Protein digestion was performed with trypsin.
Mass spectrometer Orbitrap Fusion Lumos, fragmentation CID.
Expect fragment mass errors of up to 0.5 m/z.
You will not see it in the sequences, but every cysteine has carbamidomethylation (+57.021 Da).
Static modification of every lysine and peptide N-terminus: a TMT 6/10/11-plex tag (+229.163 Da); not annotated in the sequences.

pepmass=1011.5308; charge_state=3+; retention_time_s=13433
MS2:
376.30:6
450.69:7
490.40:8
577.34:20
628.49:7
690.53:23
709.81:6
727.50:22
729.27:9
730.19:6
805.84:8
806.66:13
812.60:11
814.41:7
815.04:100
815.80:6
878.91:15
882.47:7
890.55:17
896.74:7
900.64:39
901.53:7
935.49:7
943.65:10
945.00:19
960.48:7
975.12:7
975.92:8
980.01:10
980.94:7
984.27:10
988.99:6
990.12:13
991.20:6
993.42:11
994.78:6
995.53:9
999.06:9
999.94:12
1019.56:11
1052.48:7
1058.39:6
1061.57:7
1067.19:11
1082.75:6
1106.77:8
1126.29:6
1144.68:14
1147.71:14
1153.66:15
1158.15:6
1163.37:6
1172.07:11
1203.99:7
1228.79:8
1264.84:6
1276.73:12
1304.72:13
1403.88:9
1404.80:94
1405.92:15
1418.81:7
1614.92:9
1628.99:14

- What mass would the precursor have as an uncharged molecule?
  Multiplying (m/z − 1.00728) by 3 gives a neutral mass of 3031.571 Da.

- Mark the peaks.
  - 376.30: y1 +K
- 490.40: y2 +N
- 577.34: y3 +S
- 690.53: y4 +L
- 900.64: y6 +PI
- 1144.68: y8 +DE
- 1304.72: y9 +C
- 1418.81: y10 +N
- 709.81: y10++
- 1628.99: y12 +PL
- 815.04: y12++
- 878.91: y13++ +Q
- 943.65: y14++ +E
- 1153.66: y17++ +YEQ
- 628.49: b3 +VWL
- 727.50: b4 +V
- 890.55: b5 +Y
- 1019.56: b6 +E
- 1147.71: b7 +Q
- 1276.73: b8 +E
- 1404.80: b9 +Q
- 1614.92: b11 +PL
- 945.00: b13++ +NC
- 1067.19: b15++ +DE
- 1172.07: b17++ +PI
- 1228.79: b18++ +L
- 1106.77: b16-H2O++
- 1163.37: b17-H2O++
- 901.53: y6 isotope
- 1405.92: b9 isotope

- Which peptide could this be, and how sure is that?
  VWLVYEQEQPLNCDEPILSNK (firm)

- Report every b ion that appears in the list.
  b3, b4, b5, b6, b7, b8, b9, b11, b13, b15, b17 and b18.

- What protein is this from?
  Phosphatidylethanolamine-binding protein 1 (Pebp1, P31044), residues 121 to 141.

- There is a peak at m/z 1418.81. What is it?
  What appears at m/z 1418.81 is y10, namely the last 10 residues (NCDEPILSNK), charge 1+.